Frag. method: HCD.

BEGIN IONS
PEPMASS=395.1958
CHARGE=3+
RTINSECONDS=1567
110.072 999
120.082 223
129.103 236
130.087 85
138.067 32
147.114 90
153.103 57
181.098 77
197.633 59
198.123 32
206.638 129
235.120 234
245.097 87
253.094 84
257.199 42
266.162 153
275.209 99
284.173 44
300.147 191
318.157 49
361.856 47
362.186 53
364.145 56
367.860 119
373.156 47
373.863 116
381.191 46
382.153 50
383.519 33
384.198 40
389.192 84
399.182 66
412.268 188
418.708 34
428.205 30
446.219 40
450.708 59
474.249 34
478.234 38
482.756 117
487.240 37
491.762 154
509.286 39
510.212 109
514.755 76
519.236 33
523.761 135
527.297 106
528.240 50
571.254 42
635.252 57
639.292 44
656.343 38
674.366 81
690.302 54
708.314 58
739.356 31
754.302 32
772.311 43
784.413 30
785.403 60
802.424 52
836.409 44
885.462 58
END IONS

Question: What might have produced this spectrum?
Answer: HPM[+15.9949]QFDHKK
Reliability: 99%

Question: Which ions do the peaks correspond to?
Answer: 147.11 y1; 275.21 y2; 412.27 y3; 206.64 y3²⁺; 527.30 y4; 674.37 y5; 802.42 y6; 523.76 y8²⁺; 235.12 b2; 382.15 b3; 510.21 b4; 772.31 b6; 519.24 b8²⁺; 129.10 y1-H2O; 130.09 y1-NH3; 257.20 y2-H2O; 198.12 y3-NH3²⁺; 509.29 y4-H2O; 784.41 y6-H2O; 785.40 y6-NH3; 885.46 y7-CH4SO; 491.76 y8-CH4SO²⁺; 514.76 y8-H2O²⁺; 318.16 b3-CH4SO; 364.15 b3-H2O; 446.22 b4-CH4SO; 708.31 b6-CH4SO; 754.30 b6-H2O; 373.86 p-CH4SO³⁺; 389.19 p-H2O³⁺; 245.10 int. PM[+15.9949]; 253.09 int. DH; 266.16 int. HK; 373.16 int. PM[+15.9949]Q; 381.19 int. DHK; 635.25 int. PM[+15.9949]QFD; 110.07 immonium H; 120.08 immonium F